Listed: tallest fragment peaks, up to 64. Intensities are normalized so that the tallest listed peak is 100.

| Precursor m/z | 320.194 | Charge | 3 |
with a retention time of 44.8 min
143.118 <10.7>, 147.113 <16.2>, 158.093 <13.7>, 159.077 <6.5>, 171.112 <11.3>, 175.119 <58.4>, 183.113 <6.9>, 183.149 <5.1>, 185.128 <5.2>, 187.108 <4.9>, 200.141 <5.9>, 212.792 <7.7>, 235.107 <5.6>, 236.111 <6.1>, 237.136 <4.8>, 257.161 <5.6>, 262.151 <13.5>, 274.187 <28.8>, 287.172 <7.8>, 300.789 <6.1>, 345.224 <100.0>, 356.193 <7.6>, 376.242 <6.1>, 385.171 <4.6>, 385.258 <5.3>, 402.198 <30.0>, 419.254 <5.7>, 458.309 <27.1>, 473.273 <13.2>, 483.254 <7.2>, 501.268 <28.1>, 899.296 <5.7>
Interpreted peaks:
m/z 175.119: y1 +R
m/z 274.187: y2 +V
m/z 345.224: y3 +A
m/z 458.309: y4 +L
m/z 200.141: b2 +KA
m/z 287.172: b3 +S
m/z 402.198: b4 +D
m/z 501.268: b5 +V
m/z 158.093: y1-NH3
m/z 257.161: y2-NH3
m/z 183.113: b2-NH3
m/z 385.171: b4-NH3
m/z 483.254: b5-H2O
m/z 473.273: a5
m/z 143.118: AV-CO internal
m/z 159.077: AS internal
m/z 171.112: AV internal
m/z 185.128: LA internal
Best match: KASDVLAVR, probability 99%
Molecular formula: C41H75N13O13
Theoretical neutral mass: 957.5607 Da
Explained intensity: 79%
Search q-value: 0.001
Organism: Rattus norvegicus

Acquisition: Material from Rattus norvegicus was analysed. The enzyme used for digestion was trypsin. The peptide ions were fragmented by HCD; the mass spectrometer was Q Exactive.